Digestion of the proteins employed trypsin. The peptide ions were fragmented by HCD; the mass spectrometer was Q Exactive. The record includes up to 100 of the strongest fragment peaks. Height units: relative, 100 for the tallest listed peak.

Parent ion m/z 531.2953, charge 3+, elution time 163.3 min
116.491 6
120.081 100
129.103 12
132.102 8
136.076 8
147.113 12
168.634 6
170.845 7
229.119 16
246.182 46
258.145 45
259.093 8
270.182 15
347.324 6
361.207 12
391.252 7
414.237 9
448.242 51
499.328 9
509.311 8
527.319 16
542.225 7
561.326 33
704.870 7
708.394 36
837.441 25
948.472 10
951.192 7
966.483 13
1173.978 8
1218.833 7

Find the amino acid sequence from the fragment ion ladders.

The uncharged mass of the precursor at m/z 531.2953 (3+) is 1590.864 Da.

y-ion series, C-terminus onward, starting at 19.018 (water plus a proton):
y1 147.113: +128.095 = K
y2 246.182: +99.069 = V
y3 361.207: +115.025 = D
y4 448.242: +87.035 = S
y5 561.326: +113.084 = L/I
y6 708.394: +147.068 = F
y7 837.441: +129.047 = E
y8 966.483: +129.042 = E
Remaining mass between the last y ion and MH+: 625.39 = a gap of unknown composition

Reading the b ions from the N-terminus, with a proton (1.007) as the start:
b? 258.145: +257.138 = a gap that could be E + K, or R + T
b? 414.237: +156.092 = a gap that could be R, or G + V
b? 527.319: +113.082 = L/I

Across the two ladders, b 527.319 to the complement of y 966.483: 99.08 = V

That gives [257.138 Da][156.092 Da]LVEEFLSDVK; these steps do not settle the rest. Read L as L or I.

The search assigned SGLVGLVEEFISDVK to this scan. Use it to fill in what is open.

257.138: SGL, 257.138 by calculation
156.092: VG, 156.090 by calculation
Its calculated mass is 1590.850 Da, and the precursor gives 1590.864.

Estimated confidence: high
Peaks accounted for: 147.113 is y1 | 246.182 is y2 | 361.207 is y3 | 448.242 is y4 | 561.326 is y5 | 708.394 is y6 | 837.441 is y7 | 966.483 is y8 | 258.145 is b3 | 414.237 is b5 | 527.319 is b6 | 129.103 is y1-H2O | 948.472 is y8-H2O | 509.311 is b6-H2O | 499.328 is a6 | 229.119 is int. VE | 259.093 is int. EE | 270.182 is int. GLV | 120.081 is immonium F